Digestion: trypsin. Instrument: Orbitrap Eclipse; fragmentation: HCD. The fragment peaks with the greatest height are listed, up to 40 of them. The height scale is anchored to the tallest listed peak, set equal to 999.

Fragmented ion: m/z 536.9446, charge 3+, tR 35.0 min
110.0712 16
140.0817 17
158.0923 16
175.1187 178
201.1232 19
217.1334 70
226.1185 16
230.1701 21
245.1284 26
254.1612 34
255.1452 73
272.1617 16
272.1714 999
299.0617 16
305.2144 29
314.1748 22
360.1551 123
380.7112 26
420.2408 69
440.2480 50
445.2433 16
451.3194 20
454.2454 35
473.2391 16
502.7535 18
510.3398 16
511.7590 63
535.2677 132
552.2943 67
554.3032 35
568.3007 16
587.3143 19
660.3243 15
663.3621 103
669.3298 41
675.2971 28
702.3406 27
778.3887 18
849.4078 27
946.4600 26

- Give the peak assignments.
  175.1187 is y1 +R; 272.1714 is y2 +P; 587.3143 is y5 +LSD; 702.3406 is y6 +D; 849.4078 is y7 +F; 946.4600 is y8 +P; 663.3621 is b3 +DDK[+304.2071]; 380.7112 is b4^2+ +P; 454.2454 is b5^2+ +F; 511.7590 is b6^2+ +D; 568.3007 is b7^2+ +L; 669.3298 is b9^2+ +SD; 158.0923 is y1-NH3; 254.1612 is y2-H2O; 255.1452 is y2-NH3; 445.2433 is b5-H2O^2+; 502.7535 is b6-H2O^2+; 660.3243 is b9-H2O^2+; 201.1232 is LS internal; 217.1334 is PF-CO internal; 245.1284 is PF internal; 360.1551 is PFD internal; 473.2391 is PFDL internal; 675.2971 is PFDLSD internal; 305.2144 is cleaved tag

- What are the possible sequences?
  {"DDK[+304.2071]PFDLSDPR": "high, 99%"}